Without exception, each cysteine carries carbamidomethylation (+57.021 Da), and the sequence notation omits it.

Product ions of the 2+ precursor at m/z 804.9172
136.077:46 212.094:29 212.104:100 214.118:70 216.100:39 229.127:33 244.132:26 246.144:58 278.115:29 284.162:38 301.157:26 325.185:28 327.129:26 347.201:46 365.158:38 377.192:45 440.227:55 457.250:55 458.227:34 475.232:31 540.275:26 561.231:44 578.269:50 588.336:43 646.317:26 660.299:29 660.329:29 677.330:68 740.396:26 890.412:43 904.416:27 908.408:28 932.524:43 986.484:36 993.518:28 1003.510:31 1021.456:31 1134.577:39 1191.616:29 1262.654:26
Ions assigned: 136.077 = imm. Y | 214.118 = b2+ | 246.144 = y2+ | 458.227 = y5-NH3+ | 561.231 = b6-NH3+ | 588.336 = y6+ | 660.299 = b7-NH3+ | 677.330 = b7+ | 890.412 = b10-H2O+ | 908.408 = b10+ | 1134.577 = b12+ | 1191.616 = b13+ | 1262.654 = b14+
Possible identities:
- VNYSGGVSSGLIGATNL, 99%
Monoisotopic mass: 1607.8155 Da; Precursor mass error: +2.7 ppm; Explained intensity: 36%; Bond coverage: 8 of 16; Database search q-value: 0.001; Order taken from the database: V1-N2, Y3-V7, S8-G10, N16-L17

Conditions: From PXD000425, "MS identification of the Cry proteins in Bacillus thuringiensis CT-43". Organism(s): Bacillus thuringiensis. Experimental condition: strain: CT-43. Digest: trypsin.